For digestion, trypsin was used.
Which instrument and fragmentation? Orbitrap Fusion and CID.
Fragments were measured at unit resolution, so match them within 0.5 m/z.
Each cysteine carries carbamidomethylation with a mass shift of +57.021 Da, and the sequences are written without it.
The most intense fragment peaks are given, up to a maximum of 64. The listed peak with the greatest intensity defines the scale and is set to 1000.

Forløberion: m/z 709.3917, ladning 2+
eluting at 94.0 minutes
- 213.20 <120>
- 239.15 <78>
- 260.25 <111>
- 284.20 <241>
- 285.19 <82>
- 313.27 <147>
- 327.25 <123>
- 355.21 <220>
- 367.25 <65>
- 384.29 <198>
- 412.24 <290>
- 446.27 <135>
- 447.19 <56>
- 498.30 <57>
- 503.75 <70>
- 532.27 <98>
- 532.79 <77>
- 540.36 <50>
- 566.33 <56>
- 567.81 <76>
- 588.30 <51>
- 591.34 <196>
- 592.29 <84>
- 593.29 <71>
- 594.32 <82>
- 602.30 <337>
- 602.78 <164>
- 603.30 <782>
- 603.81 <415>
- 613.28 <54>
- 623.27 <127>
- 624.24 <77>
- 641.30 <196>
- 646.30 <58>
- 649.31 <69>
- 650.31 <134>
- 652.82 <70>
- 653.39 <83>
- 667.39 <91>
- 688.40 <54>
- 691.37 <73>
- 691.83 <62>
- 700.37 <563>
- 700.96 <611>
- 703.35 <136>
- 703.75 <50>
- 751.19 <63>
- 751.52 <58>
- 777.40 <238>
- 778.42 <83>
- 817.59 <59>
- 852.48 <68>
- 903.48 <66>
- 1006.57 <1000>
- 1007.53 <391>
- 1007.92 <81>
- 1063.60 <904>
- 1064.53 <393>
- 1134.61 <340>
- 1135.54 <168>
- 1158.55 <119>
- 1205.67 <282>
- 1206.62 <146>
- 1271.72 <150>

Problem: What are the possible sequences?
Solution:
- LVAAGPGTTGFWLK	0.99

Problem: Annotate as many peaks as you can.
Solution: 213.20 = b2, 260.25 = y2, 284.20 = b3, 327.25 = a4, 355.21 = b4, 384.29 = a5, 412.24 = b5, 446.27 = y3, 447.19 = y3 iso1, 503.75 = y9²⁺, 532.27 = y10²⁺, 566.33 = b7, 567.81 = y11²⁺, 594.32 = y12-H2O²⁺, 603.30 = y12²⁺, 649.31 = b8-H2O, 650.31 = y5, 652.82 = y13²⁺, 667.39 = b8, 700.37 = parent-H2O²⁺, 751.52 = y6, 852.48 = y7, 1006.57 = y9, 1007.53 = y9 iso1, 1063.60 = y10, 1064.53 = y10 iso1, 1134.61 = y11, 1135.54 = y11 iso1, 1158.55 = b12, 1205.67 = y12, 1206.62 = y12 iso1, 1271.72 = b13

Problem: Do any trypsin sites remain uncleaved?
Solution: Zero.

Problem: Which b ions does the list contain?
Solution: b2, b3, b4, b5, b7, b8, b12 and b13.

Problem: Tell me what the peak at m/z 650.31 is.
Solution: m/z 650.31: y5, the last 5 residues (GFWLK), charge 1+.